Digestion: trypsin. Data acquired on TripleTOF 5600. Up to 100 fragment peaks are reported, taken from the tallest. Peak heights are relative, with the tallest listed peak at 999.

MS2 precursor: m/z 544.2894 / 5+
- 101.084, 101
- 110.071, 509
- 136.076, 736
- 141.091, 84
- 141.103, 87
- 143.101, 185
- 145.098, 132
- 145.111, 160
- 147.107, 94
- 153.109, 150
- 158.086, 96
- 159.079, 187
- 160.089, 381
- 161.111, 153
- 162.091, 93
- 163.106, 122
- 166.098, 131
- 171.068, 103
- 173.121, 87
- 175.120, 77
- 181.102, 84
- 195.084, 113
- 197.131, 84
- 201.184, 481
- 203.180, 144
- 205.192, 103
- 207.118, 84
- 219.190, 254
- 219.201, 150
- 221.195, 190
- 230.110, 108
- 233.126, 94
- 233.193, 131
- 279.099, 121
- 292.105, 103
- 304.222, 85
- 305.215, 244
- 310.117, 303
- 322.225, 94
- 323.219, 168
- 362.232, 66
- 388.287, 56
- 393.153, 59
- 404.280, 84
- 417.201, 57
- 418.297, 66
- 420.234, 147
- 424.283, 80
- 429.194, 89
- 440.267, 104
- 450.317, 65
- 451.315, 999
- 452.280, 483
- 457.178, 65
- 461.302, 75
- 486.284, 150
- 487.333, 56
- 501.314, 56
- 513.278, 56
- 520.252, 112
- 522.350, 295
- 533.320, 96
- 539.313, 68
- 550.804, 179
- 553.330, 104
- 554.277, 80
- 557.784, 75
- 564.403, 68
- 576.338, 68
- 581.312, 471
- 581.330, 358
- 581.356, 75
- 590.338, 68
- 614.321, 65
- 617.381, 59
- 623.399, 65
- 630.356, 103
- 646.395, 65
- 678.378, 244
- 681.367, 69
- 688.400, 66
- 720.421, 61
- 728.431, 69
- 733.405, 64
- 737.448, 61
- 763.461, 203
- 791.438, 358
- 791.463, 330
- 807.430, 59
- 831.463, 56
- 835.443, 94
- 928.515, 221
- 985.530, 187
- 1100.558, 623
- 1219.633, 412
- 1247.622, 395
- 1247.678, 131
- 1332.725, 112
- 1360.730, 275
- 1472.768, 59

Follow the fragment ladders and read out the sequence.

The 5+ precursor at m/z 544.2894 corresponds to a neutral mass of 2716.411 Da.

For the y series, read from the C-terminus and start from water plus a proton (19.018):
y1 451.315: +432.297 = K(+304.21)
y2 522.350: +71.035 = A
y3 623.399: +101.049 = T
y4 737.448: +114.049 = N
Gap between the last y ion and the whole peptide (MH+): 1979.97 = a gap that this step does not resolve

The b ions, taken from the N-terminus, build up from a proton (1.007):
b1 452.280: +451.273 = F with the terminal +304.21
b2 581.330: +129.050 = E
b3 678.378: +97.048 = P
b4 791.463: +113.085 = L/I
b5 928.515: +137.052 = H
b6 985.530: +57.015 = G
b7 1100.558: +115.028 = D
b8 1247.622: +147.064 = F

Joining the ladders at b 1247.622 and y 737.448: 733.36 = a gap that this step does not resolve

Together the steps give [iTRAQ8plex]-FEPLHGDF[gap 733.36]NTAK[iTRAQ8plex], with each open stretch written as its mass. Read L as L or I.

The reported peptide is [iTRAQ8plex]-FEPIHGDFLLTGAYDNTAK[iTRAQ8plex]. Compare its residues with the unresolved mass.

733.36 Da is LLTGAYD, whose residues add up to 733.365.
Peptide mass: 2716.432 Da (calculated).

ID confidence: firm
Fragment annotation: 451.315 y1, 136.076 imm Y, 1100.558 b7, 110.071 imm H, 452.280 b1, 1219.633 a8, 1247.622 b8, 581.330 b2, 791.463 b4, 522.350 y2, 1360.730 b9, 678.378 b3, 928.515 b5, 763.461 a4, 985.530 b6, 520.252 int(PIHGD), 1332.725 a9, 230.110 int(TGA), 553.330 a2, 835.443 y5-NH3, 424.283 a1, 457.178 int(HGDF), 614.321 y9-NH3²⁺, 623.399 y3, 737.448 y4, 720.421 y4-NH3, 807.430 b12-H2O²⁺